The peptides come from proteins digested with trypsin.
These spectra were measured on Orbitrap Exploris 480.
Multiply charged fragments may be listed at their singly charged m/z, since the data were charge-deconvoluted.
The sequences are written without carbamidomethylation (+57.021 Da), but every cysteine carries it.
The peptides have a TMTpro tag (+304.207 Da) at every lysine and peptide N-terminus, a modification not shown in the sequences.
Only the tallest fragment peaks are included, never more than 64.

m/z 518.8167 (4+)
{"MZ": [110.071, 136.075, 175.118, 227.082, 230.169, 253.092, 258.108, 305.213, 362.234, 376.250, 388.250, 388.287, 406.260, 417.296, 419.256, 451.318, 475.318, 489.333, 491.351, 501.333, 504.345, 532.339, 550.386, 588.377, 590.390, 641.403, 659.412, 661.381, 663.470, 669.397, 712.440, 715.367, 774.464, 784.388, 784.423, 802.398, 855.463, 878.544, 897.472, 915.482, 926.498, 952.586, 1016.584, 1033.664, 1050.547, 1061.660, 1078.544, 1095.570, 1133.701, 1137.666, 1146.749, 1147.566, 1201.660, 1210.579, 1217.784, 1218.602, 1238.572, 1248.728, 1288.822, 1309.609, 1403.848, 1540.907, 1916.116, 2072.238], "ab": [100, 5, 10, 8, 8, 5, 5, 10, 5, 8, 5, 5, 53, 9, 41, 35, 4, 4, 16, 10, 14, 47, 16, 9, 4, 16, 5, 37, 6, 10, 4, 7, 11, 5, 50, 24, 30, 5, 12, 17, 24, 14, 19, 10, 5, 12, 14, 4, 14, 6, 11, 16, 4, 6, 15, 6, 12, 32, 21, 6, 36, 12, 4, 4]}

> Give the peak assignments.
110.071 -> imm(H), 784.423 -> b(4), 532.339 -> b(2), 419.256 -> b(1), 1403.848 -> y(10), 855.463 -> b(5), 926.498 -> b(6), 1288.822 -> y(9), 641.403 -> a(3), 1217.784 -> y(8), 504.345 -> a(2), 1540.907 -> y(11), 1146.749 -> y(7), 175.118 -> y(1), 305.213 -> cleaved tag, 1033.664 -> y(6), 669.397 -> b(3), 417.296 -> y(4)(2+), 253.092 -> int HD, 258.108 -> int DAA, 2072.238 -> prec, 590.390 -> y(2)-NH3

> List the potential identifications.
NLHDAAIAEILKR [99%]

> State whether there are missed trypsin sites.
Missed cleavages: 1; C-terminal to K12.

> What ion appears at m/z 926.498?
The annotation at m/z 926.498 is b(6), which stands for the first 6 residues (NLHDAA), charge 1+.